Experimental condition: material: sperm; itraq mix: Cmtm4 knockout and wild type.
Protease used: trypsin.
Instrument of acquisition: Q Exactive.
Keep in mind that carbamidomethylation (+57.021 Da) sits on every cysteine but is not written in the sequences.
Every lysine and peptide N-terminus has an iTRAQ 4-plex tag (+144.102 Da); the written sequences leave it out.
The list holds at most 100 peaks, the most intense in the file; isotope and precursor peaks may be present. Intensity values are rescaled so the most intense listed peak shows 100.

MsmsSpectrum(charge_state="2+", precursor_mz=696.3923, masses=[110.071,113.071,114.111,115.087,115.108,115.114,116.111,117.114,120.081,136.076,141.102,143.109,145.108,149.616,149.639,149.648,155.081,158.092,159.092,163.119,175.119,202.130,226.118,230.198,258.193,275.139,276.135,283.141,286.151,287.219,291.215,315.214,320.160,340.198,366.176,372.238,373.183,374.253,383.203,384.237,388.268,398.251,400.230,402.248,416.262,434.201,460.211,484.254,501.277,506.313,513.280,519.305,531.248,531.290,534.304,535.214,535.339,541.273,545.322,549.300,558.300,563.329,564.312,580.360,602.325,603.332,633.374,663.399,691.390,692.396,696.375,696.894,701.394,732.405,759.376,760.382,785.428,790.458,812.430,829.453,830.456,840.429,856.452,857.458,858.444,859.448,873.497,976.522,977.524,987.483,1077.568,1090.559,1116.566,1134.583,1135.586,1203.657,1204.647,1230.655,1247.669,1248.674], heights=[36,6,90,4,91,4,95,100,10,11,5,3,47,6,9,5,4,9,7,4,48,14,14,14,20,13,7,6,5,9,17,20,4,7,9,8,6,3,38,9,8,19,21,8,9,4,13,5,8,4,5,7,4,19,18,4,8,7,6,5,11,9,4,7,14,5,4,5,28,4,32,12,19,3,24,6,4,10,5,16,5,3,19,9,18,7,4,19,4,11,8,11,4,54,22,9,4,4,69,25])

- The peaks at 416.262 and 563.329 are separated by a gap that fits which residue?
  The gap is 147.067, which matches phenylalanine (F), residue mass 147.068.

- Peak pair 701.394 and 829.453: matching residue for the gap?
  Observed difference: 128.059. Matching residue: glutamine (Q). Residue mass: 128.059.

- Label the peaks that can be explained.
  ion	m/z
y1	175.12
y3	400.23
y4	501.28
y5	602.33
y6	701.39
y7	829.45
y8	976.52
y9	1077.57
y10	1134.58
b1	258.19
b2	315.21
b3	416.26
b4	563.33
b5	691.39
b6	790.46
y1-NH3	158.09
y2-NH3	286.15
y3-NH3	383.20
y4-NH3	484.25
y7-NH3	812.43
b3-H2O	398.25
b4-H2O	545.32
b7-H2O	873.50
a1	230.20
a2	287.22
a3	388.27
a4	535.34
a5	663.40
internal PQ	226.12
internal FQ	276.14
internal GTFQ	434.20
imm F	120.08
intact tag	145.11
tag reporter	114.11
tag reporter	115.11
tag reporter	115.11
tag reporter	116.11
tag reporter	117.11
y5 isotope	603.33
b5 isotope	692.40
y7 isotope	830.46
y8 isotope	977.52
y10 isotope	1135.59

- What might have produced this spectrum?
  LGTFQVTTPQR (confidence 99%)

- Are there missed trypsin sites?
  Missed sites: 0.